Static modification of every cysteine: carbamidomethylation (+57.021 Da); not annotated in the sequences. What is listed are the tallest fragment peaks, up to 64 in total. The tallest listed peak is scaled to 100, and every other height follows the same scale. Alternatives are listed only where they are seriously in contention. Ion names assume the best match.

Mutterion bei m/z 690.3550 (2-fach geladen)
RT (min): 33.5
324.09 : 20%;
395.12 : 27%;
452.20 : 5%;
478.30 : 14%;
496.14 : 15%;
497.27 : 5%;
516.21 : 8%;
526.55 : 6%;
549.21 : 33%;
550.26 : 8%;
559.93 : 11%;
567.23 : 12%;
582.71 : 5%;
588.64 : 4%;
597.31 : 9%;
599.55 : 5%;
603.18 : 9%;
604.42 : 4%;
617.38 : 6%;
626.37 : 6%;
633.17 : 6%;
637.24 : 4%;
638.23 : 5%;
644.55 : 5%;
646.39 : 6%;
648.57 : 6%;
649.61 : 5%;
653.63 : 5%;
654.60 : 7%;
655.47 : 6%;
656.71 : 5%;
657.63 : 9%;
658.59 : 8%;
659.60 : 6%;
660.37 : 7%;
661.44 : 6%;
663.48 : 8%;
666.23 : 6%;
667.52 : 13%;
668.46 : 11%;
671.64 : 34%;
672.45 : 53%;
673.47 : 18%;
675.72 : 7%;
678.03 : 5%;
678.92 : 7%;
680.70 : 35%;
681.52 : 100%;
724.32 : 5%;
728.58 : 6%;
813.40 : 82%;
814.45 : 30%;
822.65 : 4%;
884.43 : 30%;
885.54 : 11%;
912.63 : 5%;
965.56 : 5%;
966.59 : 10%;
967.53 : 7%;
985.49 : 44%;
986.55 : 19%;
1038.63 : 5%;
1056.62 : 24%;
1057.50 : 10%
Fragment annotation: y6 (617.38), y8 (813.40), y9 (884.43), y10 (985.49), y11 (1056.62), y12^2+ (597.31), b3 (324.09), b4 (395.12), b5 (496.14), b6 (567.23), b12^2+ (559.93), y11-18 (1038.63), b5-18 (478.30), b6-18 (549.21), parent-18^2+ (681.52), b5 M+1 (497.27), b6-18 M+1 (550.26), y8 M+1 (814.45), y9 M+1 (885.54), y10 M+1 (986.55), y11 M+1 (1057.50)
First choice: (fo)-SAHATAPVNIAGSR (confidence 0.75); alternatively S(fo)AHATAPVNIAGSR (confidence 0.15)
The doubt is over which residue is modified.
Species: Homo sapiens

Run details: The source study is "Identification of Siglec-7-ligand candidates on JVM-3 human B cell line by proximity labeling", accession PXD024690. Material from Homo sapiens was analysed. The sample was digested using trypsin. How were the spectra acquired? On LTQ Orbitrap Elite, using CID. Fragment tolerance: 0.5 m/z.